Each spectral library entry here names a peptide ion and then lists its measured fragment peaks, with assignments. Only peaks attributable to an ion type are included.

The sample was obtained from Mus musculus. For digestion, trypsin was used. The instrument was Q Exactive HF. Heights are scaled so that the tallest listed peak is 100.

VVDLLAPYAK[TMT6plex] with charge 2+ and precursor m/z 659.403
<peaks>
136.076 / 9 Imm-Y
141.102 / 3 int. AP-CO
169.097 / 4 int. AP
171.149 / 30 a2
185.129 / 8 int. LA
199.144 / 26 b2
199.181 / 7 int. LL-CO
201.123 / 21 int. DL-CO
215.103 / 10 int. VD
227.175 / 11 int. LL
229.118 / 31 int. DL
230.170 / 54 intact tag
233.128 / 11 int. PY-CO
261.123 / 6 int. PY
298.212 / 5 int. LLA
314.171 / 78 b3
328.186 / 23 int. VDL
332.160 / 5 int. APY
342.202 / 30 int. DLL
376.275 / 47 y1
399.260 / 10 a4
413.239 / 14 int. DLLA
427.255 / 7 b4
441.271 / 6 int. VDLL
447.313 / 46 y2
610.376 / 26 y3
707.428 / 100 y4
778.466 / 27 y5
891.550 / 4 y6
</peaks>
Assignment confidence: 99%

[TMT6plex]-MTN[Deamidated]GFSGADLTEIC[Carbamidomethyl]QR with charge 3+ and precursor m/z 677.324
<peaks>
120.081 / 92 Imm-F
133.043 / 12 Imm-C(cam)
145.061 / 14 int. SG
158.093 / 12 y1-NH3
175.119 / 44 y1
203.103 / 8 int. TE-CO
216.098 / 8 int. SGA
230.170 / 100 intact tag
231.098 / 14 int. TE
244.093 / 8 int. GAD
286.151 / 16 y2-NH3
289.096 / 13 int. C[Carbamidomethyl]Q
303.177 / 10 y2
331.125 / 10 int. SGAD
333.216 / 13 a1
361.211 / 26 b1
446.182 / 16 y3-NH3
451.230 / 7 y7-H2O++
462.259 / 23 b2
463.208 / 30 y3
576.293 / 44 y4
577.285 / 71 b3
606.312 / 8 a4
616.294 / 9 b4-H2O
634.307 / 70 b4
705.335 / 27 y5
753.380 / 21 a5
781.376 / 22 b5
806.382 / 47 y6
919.467 / 10 y7
925.429 / 14 b7
1034.495 / 8 y8
1111.493 / 22 b9
</peaks>
Assignment confidence: 99%

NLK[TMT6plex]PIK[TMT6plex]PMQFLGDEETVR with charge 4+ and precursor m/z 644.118
<peaks>
120.081 / 13 Imm-F
158.092 / 4 y1-NH3
175.119 / 15 y1
200.139 / 13 a2
211.108 / 13 b2-NH3
228.134 / 6 b2
230.170 / 100 intact tag
284.686 / 4 b3-NH3++
293.200 / 3 b3++
357.159 / 8 int. PMQ
375.235 / 5 y3
504.278 / 5 y4
568.402 / 10 int. LK[TMT6plex]P
576.897 / 8 b6++
585.392 / 9 b3
633.321 / 12 y5
748.349 / 3 y6
754.973 / 3 b9++
805.369 / 15 y7
918.453 / 5 y8
1065.521 / 3 y9
1421.675 / 4 y12
</peaks>
Assignment confidence: 99%